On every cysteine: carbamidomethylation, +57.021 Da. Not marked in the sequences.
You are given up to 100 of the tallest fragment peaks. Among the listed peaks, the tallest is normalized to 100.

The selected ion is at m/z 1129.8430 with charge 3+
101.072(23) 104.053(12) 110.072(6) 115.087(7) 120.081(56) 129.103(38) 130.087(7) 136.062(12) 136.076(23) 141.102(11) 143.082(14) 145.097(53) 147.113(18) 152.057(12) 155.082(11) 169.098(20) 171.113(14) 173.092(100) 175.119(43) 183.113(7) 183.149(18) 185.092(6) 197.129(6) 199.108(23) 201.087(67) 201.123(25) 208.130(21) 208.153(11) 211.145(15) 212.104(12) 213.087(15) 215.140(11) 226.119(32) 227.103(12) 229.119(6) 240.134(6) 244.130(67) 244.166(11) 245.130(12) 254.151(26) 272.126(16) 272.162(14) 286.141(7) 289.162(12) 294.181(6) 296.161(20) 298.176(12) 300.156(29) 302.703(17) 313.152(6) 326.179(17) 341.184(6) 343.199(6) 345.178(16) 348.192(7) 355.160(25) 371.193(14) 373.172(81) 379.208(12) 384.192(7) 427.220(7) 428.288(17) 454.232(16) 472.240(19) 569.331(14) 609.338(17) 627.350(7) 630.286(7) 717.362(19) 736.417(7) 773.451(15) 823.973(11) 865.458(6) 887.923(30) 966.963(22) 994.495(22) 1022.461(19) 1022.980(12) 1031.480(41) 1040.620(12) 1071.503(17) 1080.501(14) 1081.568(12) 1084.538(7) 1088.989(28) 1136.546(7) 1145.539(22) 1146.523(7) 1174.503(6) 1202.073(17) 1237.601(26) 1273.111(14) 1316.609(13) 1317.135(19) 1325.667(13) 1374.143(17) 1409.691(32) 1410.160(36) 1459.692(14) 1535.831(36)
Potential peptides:
#1 TAAEVADSAALLDEGTPEDRVS[Phospho]DEEAGKTGFR, 0.98
Mods: phosphorylation on S22
Elemental formula: C137H220N39O59P
Explained intensity: 55%
Bond coverage: 9 of 31
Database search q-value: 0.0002
Protein: AMP-activated protein kinase glycogen-binding domain-containing protein (NCU06247, Q7SBR0)
Organism: Neurospora crassa
Ions assigned: 115.087: int(AA-CO), 120.081: Imm-F, 143.082: int(AA), 145.097: a2, 155.082: b2-H2O, 171.113: int(VA), 173.092: b2, 175.119: y1, 199.108: int(TP), 201.087: int(AE), 201.123: int(EV-CO), 226.119: b3-H2O, 227.103: int(PE), 229.119: int(EV), 244.130: b3, 272.126: int(AAE), 286.141: int(VAD), 300.156: int(AEV), 343.199: int(SAAL), 345.178: a4, 355.160: b4-H2O, 371.193: int(AAEV), 373.172: b4, 379.208: y3, 454.232: b5-H2O, 472.240: b5, 717.362: y13-H3PO4^2, 736.417: y7, 865.458: y8, 887.923: y16-H3PO4^2, 966.963: y18-H3PO4^2, 994.495: y9, 1031.480: y19-H3PO4^2, 1088.989: y20-H3PO4^2, 1145.539: y21-H3PO4^2, 1202.073: y22-H3PO4^2, 1237.601: y23-H3PO4^2, 1273.111: y24-H3PO4^2, 1374.143: y26-H3PO4^2

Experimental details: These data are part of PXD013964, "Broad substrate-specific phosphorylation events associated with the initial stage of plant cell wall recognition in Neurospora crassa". The sample material stems from Neurospora crassa. Sample details: strain: FGSC 2489; genotype: wild type; medium: Vogel's salts, pre-grown on 2% sucrose; treatment: glucomannodextrins; dose: 2 mM; time: 2 minute; extract: IMAC phosphopeptide enrichment. Proteolysis: trypsin. Instrument of acquisition: Q Exactive.